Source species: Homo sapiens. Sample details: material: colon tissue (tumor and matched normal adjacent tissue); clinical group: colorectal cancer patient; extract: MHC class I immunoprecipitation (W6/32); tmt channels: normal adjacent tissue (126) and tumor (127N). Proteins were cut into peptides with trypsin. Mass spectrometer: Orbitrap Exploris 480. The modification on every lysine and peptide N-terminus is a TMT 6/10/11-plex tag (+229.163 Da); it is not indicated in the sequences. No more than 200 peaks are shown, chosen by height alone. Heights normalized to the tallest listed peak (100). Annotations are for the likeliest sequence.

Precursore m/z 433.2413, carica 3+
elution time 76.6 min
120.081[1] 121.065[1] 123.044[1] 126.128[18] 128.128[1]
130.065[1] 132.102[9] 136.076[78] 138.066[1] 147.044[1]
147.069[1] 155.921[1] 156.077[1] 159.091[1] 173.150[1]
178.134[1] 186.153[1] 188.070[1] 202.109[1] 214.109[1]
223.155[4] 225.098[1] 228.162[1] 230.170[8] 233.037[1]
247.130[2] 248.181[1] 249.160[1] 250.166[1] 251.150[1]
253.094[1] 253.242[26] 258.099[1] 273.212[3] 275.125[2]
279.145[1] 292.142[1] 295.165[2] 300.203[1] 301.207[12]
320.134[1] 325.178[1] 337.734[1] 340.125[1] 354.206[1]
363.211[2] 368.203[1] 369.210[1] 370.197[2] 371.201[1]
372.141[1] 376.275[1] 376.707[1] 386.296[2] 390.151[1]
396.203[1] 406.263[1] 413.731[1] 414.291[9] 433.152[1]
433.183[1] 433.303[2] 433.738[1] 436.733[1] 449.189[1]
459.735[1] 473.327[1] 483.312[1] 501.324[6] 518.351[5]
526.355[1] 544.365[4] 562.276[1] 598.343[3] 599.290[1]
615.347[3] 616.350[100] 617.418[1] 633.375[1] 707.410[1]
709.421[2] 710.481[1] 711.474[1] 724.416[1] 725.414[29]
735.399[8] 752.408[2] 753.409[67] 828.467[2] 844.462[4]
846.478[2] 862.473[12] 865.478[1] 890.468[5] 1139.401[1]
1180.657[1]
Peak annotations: 132.102 (y1 +L), 295.165 (y2 +Y), 301.207 (b1 +A), 414.291 (b2 +L), 501.324 (b3 +S), 616.350 (b4 +D), 753.409 (b5 +H), 890.468 (b6 +H), 483.312 (b3-H2O), 598.343 (b4-H2O), 735.399 (b5-H2O), 368.203 (b5-H2O++), 436.733 (b6-H2O++), 273.212 (a1), 386.296 (a2), 473.327 (a3), 725.414 (a5), 862.473 (a6), 223.155 (int(HI-CO)), 225.098 (int(DH-CO)), 247.130 (int(HH-CO)), 251.150 (int(HI)), 253.094 (int(DH)), 275.125 (int(HH)), 340.125 (int(SDH)), 390.151 (int(DHH)), 136.076 (immonium Y), 230.170 (intact tag), 126.128 (reporter), 128.128 (reporter)
ID: ALSDHHIYL (high)
Modifications: only the fixed ones
Elemental formula: C57[13C]4H93N14[15N]O16
Error: -0.7 ppm
Cleavages seen: 8 of 8
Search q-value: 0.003
Order not fixed by the main ion series: none